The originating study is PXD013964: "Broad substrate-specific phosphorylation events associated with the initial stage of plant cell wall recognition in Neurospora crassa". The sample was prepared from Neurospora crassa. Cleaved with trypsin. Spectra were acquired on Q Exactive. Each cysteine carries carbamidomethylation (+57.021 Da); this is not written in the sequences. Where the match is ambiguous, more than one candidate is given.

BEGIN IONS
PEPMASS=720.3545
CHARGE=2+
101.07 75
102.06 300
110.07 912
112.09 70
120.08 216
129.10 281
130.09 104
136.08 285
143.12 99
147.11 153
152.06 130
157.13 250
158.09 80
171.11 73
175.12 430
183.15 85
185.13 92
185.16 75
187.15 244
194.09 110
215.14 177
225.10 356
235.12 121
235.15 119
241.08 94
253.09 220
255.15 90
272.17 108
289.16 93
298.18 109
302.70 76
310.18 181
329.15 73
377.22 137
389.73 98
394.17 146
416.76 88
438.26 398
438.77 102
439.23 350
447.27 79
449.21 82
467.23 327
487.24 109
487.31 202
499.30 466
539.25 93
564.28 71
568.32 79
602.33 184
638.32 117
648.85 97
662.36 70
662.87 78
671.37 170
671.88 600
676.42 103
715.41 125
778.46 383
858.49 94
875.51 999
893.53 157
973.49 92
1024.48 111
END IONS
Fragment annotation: y8-98 875.51; H immonium 110.07; y4 499.30; y1 175.12; y8-98^2 438.26; y7-98 778.46; internal-DH-28 225.10; a4 439.23; b4 467.23; a2 187.15; internal-DH 253.09; b2 215.14; precursor-98^2 671.37; internal-HP 235.12; y7-98^2 389.73; y2 289.16; y8 973.49; b4-18 449.21; y1-17 158.09; y5-98 568.32; b5 564.28; R-17 immonium 112.09
Best hit: TLDHPPIS[+79.9663]PINR [99%]
Modifications: phosphorylation on S8; Chemical formula: C60H99N18O21P; Mass error: -1.8 ppm; Bond coverage: 6 of 11; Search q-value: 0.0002; Precursor neutral mass: 1438.694 Da